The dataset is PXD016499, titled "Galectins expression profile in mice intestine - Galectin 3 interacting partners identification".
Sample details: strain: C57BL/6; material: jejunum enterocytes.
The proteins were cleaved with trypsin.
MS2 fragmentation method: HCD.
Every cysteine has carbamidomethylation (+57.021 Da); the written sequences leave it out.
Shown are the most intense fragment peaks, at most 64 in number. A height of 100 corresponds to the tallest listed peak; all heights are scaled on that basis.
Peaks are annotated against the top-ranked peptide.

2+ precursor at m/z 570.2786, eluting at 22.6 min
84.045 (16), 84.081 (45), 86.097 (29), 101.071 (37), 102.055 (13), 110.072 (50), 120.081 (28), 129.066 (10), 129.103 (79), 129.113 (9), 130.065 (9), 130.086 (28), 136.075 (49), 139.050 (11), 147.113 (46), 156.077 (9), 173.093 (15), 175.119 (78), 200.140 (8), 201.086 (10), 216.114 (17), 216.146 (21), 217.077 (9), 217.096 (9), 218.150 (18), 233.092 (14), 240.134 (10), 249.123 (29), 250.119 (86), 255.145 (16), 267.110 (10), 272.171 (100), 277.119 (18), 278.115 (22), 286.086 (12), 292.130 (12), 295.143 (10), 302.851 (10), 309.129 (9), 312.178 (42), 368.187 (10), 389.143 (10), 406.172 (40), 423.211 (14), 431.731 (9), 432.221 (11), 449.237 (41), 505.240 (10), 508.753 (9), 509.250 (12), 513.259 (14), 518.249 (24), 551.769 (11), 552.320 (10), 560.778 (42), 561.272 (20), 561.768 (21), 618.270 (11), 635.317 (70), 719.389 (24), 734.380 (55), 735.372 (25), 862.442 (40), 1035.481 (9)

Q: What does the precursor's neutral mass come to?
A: In daltons, 1138.543, from (m/z − 1.00728) × 2.

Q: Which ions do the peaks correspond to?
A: 175.119 [y1] | 312.178 [y2] | 449.237 [y3] | 635.317 [y4] | 734.380 [y5] | 862.442 [y6] | 513.259 [y7²⁺] | 278.115 [b2] | 406.172 [b3] | 505.240 [b4] | 423.211 [y6-NH3²⁺] | 389.143 [b3-NH3] | 250.119 [a2] | 561.272 [prec-H2O²⁺] | 561.768 [prec-NH3²⁺] | 292.130 [internal YQ] | 84.045 [immonium Q-NH3] | 101.071 [immonium Q] | 110.072 [immonium H] | 129.113 [immonium R] | 136.075 [immonium Y]

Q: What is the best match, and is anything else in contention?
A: NYQVWHHR (prob. 0.99)

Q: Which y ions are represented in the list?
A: y1, y2, y3, y4, y5, y6 and y7.

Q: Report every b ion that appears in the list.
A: b2, b3 and b4.

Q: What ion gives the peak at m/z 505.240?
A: Ion b4 is the peak at m/z 505.240: the first 4 residues (NYQV), charge 1+.

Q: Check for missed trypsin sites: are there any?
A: Count: 0.